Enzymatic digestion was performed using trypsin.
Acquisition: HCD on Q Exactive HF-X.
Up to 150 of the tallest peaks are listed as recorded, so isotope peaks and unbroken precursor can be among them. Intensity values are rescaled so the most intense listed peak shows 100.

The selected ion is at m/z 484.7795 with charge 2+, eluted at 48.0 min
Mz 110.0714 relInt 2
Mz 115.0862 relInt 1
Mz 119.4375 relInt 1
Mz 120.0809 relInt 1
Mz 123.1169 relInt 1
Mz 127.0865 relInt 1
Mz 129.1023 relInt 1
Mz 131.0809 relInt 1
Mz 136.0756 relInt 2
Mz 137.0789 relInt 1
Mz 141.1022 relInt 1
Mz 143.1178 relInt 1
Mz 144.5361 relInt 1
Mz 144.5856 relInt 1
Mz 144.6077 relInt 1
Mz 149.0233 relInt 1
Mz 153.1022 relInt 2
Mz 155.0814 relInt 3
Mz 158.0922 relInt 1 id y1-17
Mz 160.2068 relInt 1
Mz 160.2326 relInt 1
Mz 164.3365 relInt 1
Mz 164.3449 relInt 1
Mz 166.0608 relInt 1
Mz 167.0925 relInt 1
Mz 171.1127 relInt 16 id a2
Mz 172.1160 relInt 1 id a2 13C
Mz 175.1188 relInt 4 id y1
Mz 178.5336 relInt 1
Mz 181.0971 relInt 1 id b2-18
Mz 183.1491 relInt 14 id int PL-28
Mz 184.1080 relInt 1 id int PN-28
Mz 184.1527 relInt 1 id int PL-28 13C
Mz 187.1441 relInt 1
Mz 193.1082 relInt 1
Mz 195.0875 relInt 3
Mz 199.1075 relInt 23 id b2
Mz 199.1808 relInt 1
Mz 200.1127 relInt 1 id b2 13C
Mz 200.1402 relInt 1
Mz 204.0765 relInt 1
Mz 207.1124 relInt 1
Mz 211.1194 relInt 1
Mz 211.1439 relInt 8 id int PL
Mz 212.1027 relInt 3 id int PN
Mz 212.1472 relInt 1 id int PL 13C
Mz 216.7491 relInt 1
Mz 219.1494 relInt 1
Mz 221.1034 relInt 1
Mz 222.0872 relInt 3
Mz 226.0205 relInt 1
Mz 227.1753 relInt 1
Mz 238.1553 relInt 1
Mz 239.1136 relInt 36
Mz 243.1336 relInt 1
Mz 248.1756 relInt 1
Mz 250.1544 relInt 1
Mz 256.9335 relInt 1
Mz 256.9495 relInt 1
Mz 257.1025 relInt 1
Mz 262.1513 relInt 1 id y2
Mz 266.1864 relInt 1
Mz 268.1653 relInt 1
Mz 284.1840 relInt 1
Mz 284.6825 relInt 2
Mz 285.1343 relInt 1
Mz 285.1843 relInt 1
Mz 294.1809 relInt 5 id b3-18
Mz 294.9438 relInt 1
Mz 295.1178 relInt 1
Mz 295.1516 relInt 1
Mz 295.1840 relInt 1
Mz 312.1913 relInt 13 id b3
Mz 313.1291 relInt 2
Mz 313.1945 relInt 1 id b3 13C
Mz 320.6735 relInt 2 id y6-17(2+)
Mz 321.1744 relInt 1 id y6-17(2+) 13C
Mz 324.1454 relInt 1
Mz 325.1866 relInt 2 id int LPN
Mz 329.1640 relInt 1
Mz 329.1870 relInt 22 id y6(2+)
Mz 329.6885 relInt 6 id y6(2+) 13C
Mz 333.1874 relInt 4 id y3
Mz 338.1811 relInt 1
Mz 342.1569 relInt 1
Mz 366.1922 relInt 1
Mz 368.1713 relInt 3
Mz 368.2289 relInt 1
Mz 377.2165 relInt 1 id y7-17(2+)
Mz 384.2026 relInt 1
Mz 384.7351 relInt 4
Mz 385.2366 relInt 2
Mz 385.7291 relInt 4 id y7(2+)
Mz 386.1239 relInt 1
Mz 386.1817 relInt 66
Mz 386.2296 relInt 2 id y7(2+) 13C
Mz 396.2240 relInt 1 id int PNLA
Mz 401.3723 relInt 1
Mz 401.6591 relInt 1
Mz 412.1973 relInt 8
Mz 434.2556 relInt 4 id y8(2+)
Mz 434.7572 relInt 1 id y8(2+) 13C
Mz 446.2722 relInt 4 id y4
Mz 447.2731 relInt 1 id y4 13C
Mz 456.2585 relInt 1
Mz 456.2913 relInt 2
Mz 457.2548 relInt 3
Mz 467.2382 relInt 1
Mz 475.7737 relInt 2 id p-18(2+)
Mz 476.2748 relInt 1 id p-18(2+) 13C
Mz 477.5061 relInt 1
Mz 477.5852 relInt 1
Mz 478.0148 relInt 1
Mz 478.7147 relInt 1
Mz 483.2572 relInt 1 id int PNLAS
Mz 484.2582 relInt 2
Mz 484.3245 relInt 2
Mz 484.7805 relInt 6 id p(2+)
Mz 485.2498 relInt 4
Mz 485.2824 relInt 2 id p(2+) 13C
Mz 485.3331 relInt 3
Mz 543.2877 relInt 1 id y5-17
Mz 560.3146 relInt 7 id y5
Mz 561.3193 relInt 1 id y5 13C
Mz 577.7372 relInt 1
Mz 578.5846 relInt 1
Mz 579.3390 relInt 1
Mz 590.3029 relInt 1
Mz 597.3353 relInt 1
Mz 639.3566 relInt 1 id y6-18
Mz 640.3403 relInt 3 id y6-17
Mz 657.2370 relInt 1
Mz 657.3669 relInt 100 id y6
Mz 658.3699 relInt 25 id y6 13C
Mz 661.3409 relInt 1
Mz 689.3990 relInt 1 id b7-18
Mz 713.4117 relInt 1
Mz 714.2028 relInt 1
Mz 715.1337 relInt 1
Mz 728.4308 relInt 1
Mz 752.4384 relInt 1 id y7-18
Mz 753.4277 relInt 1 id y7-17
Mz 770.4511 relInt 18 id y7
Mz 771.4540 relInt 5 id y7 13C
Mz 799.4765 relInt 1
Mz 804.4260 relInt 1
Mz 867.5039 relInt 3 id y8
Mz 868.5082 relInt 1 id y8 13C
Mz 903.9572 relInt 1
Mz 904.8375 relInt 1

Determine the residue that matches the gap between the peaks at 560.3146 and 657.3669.
The gap is 97.0523, which matches proline (P), residue mass 97.0528.

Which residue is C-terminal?
Arginine, R.

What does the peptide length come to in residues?
The peptide is 9 residues long.

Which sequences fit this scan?
TPLPNLASR (prob. 0.99)

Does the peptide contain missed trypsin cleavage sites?
No missed cleavages.

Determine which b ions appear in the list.
b2 and b3.

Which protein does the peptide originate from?
Nuclear pore complex, Nup98 component (Sc Nup145/Nup100/Nup116) (A0A0F7SVE1), residues 629 to 637.

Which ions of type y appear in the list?
y1, y2, y3, y4, y5, y6, y7 and y8.